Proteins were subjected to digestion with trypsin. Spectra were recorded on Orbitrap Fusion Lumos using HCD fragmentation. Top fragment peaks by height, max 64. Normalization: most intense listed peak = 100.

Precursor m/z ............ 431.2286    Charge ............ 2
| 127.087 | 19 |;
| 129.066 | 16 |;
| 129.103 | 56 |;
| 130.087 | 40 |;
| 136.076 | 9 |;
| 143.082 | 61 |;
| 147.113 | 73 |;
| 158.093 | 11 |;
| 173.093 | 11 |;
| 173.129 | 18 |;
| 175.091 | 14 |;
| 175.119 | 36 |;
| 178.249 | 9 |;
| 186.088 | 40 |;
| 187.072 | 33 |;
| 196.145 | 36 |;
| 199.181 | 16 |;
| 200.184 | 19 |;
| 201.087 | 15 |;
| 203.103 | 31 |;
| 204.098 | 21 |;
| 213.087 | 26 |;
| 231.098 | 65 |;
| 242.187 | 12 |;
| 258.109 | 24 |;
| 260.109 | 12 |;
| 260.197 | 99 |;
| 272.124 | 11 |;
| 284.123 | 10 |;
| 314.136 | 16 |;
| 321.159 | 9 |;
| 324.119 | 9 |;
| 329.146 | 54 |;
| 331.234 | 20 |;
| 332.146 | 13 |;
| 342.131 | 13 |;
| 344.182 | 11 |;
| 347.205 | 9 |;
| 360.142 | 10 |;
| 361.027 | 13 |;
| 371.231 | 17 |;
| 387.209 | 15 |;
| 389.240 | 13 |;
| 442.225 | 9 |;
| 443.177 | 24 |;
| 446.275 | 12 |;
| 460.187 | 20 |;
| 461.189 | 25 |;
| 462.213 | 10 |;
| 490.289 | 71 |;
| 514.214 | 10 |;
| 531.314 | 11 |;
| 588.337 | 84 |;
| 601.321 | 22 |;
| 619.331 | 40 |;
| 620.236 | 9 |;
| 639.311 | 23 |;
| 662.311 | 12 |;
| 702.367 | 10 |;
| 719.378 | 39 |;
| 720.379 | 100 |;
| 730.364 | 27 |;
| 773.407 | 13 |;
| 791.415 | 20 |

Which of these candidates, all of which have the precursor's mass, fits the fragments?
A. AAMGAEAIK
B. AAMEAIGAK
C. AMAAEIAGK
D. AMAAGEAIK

A (AAMGAEAIK).

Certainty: near certain
Fragment assignments:
mz,ion
129.103,y1-H2O
130.087,y1-NH3
143.082,b2
147.113,y1
242.187,y2-H2O
258.109,int GAE
260.109,int AMG
260.197,y2
272.124,int AEA
329.146,int GAEA
331.234,y3
531.314,y5
588.337,y6
719.378,y7